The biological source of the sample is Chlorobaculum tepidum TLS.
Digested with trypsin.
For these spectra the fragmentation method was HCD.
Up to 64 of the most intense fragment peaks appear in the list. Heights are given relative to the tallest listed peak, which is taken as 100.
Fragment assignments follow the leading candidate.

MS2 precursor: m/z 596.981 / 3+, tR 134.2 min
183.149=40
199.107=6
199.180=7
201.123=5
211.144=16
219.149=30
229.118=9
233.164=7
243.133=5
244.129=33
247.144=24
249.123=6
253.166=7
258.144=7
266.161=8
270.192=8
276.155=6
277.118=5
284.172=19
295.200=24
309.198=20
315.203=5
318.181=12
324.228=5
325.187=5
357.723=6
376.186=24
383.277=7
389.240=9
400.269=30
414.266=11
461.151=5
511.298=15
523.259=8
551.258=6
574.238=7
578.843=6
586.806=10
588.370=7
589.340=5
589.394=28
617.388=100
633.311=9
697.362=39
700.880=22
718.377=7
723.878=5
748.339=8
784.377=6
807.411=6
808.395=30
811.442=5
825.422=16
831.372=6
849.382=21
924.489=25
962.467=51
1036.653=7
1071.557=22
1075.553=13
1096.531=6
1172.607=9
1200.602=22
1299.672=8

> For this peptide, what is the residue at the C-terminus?
Lysine, written K.

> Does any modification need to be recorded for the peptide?
No modification to report.

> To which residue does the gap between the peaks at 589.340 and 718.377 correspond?
A residue mass of 129.043, that of glutamate (E), matches the observed gap of 129.037.

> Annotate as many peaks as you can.
y7 697.362
b3 244.129
y8-NH3 808.395
y9 924.489
FVE internal 376.186
y10 1071.557
y11 1200.602
y2 284.172
y8 825.422
y5 511.298
b10-NH3 1075.553
AVF internal 318.181
FVEF internal 523.259
y2-H2O 266.161
y12 1299.672
b7 718.377
y8-H2O 807.411
b6 589.340
b4-H2O 325.187
y13²⁺ 723.878

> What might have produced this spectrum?
- TAAVFVEFVQGEGGIHK - 0.99
Likely co-fragmented peptide: IRIPHPILTDEDLEK (3+), giving b2 270.192, y2 276.155, b3 383.277, y3 389.240, b5 617.388, y5 633.311, y6 748.339, y7 849.382, y8 962.467, y10 1172.607